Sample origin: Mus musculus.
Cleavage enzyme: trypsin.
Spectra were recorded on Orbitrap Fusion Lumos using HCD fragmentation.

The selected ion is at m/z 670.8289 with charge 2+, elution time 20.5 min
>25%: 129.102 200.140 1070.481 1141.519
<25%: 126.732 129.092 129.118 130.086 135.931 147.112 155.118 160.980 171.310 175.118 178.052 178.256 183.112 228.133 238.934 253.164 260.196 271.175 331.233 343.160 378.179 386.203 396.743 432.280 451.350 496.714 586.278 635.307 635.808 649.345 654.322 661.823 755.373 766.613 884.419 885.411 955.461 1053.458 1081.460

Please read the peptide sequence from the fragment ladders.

Precursor m/z 670.8289 at 2+ works out to 1339.643 Da neutral mass.

y ions: C-terminus first, starting mass water plus a proton (19.018):
y1 147.112: +128.094 = K
y2 260.196: +113.084 = L/I
y3 331.233: +71.037 = A
y4 432.280: +101.047 = T
y6 755.373: +323.093 = a gap that could be C(+57.02) + Y
y7 884.419: +129.046 = E
y8 955.461: +71.042 = A
y9 1070.481: +115.020 = D
y10 1141.519: +71.038 = A
Gap from the last y ion to MH+: 199.13 = a gap that could be A + K

The b-ion series, read from the N-terminus, with a start of 1.007 (one proton):
b2 200.140: +199.133 = a gap that could be A + K
b3 271.175: +71.035 = A
b4 386.203: +115.028 = D
b6 586.278: +200.075 = a gap that could be A + E
b ion 1081.460: +495.182 = a gap, left open
Remaining mass between the last b ion and MH+ - H2O: 241.18 = a gap that could be K + L/I

Putting the steps together: {199.133}ADAE{323.093}TALK. This is not a full sequence. L is written for L/I.

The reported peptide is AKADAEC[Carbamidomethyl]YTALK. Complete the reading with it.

AK weighs 199.132, for the gap of 199.133.
C[Carbamidomethyl]Y weighs 323.094, for the gap of 323.093.
Total: 1339.644 Da calculated, 1339.643 Da from the precursor.

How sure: confident, 99%
Peaks accounted for:
ion	m/z
y1-H2O	129.102
y1-NH3	130.086
y1	147.112
b2-NH3	183.112
b2	200.140
b3-H2O	253.164
y2	260.196
b3	271.175
y3	331.233
b4	386.203
y4	432.280
b9-H2O++	496.714
b6	586.278
y11++	635.307
y11++ isotope	635.808
parent-H2O++	661.823
y6	755.373
y7	884.419
y8	955.461
y9-NH3	1053.458
y9	1070.481
b10	1081.460
y10	1141.519